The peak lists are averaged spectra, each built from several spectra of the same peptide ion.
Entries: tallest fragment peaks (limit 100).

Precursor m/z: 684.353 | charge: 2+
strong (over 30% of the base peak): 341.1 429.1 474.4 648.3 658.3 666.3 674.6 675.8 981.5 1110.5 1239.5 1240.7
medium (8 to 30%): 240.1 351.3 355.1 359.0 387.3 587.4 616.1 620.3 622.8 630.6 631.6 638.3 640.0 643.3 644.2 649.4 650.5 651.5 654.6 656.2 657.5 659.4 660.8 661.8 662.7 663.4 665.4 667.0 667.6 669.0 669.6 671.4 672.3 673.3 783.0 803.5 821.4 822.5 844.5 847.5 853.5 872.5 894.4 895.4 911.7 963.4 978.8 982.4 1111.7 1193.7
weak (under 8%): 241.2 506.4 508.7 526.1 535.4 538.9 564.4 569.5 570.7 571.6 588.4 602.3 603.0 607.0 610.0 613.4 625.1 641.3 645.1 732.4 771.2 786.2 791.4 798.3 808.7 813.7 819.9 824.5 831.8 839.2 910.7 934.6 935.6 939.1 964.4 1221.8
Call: KEEC[Carbamidomethyl]YALSLVR, 0.99
Explained intensity: 38% | Backbone bonds with an ion: 8 of 10 | From protein: Uncharacterized protein ely5 (ely5, O94384) | Species: Schizosaccharomyces pombe
Ions assigned:
240.1  b2-H2O
359.0  a3
387.3  y3 or b3
474.4  y4
587.4  y5
588.4  y5 iso1
620.3  y10²⁺
641.3  y6-NH3
658.3  y6
659.4  y6 iso1
675.8  p-H2O²⁺
803.5  y7-H2O
821.4  y7
822.5  y7 iso1
894.4  b7
895.4  b7 iso1
963.4  b8-H2O or y8-H2O
981.5  y8
982.4  y8 iso1
1110.5  y9
1111.7  y9 iso1
1193.7  b10
1239.5  y10
1240.7  y10 iso1

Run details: Sample species: Schizosaccharomyces pombe. Fragmentation mode: CID. MS2 resolution: low (0.5 m/z tolerance).